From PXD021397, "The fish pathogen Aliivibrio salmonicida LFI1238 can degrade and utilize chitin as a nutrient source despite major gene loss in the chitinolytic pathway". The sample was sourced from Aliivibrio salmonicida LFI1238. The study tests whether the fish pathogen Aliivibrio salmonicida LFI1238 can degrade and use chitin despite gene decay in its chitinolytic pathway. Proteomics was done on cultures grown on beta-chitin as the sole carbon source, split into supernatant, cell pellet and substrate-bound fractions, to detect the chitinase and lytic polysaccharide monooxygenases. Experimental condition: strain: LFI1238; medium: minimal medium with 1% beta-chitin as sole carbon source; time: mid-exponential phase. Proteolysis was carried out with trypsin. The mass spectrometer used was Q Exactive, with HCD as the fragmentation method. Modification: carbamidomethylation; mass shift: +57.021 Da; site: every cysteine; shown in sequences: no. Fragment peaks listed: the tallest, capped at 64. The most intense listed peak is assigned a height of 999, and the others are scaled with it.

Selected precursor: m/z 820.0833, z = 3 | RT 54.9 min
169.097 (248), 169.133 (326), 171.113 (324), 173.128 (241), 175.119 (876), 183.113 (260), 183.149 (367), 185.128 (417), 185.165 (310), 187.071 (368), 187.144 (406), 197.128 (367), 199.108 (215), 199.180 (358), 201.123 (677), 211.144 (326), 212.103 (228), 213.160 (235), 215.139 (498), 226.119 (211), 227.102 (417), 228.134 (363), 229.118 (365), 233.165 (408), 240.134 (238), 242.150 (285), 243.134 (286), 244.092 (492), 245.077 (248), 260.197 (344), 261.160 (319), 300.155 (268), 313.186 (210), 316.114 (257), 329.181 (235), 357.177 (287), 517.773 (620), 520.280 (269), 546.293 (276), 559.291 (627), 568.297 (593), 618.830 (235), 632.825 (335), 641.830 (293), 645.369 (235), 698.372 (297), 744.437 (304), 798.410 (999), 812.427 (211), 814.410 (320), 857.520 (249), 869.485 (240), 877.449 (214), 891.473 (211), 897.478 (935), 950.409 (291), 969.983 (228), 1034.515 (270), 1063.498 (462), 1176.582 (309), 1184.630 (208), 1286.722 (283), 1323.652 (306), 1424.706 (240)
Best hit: DRLNLGEVHTFILDEADEMLK (prob. 99%)
Modifications: none | Precursor error: +2.9 ppm | Share of listed intensity explained: 38% | Bond coverage: 10 of 20 | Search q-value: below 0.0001 | Protein: ATP-dependent RNA helicase DeaD (deaD, B6ER63) | Location: 143-163 | Neutral mass: 2457.228 Da | Order taken from the database: D1-E7, E15-D17, E18-M19, L20-K21
Identified fragments:
ion	m/z
y(2)	260.197
y(4)	520.280
y(8)	950.409
y(9)	1063.498
y(10)	1176.582
y(11)	1323.652
y(12)	1424.706
b(7)	798.410
b(8)	897.478
b(9)^2	517.773
b(10)^2	568.297
b(11)^2	641.830
b(12)^2	698.372
b(14)^2	812.427
b(17)^2	969.983
b(10)-18^2	559.291
b(11)-18^2	632.825
a(8)	869.485
precursor-17^3	814.410
int. LGE	300.155
int. DEA	316.114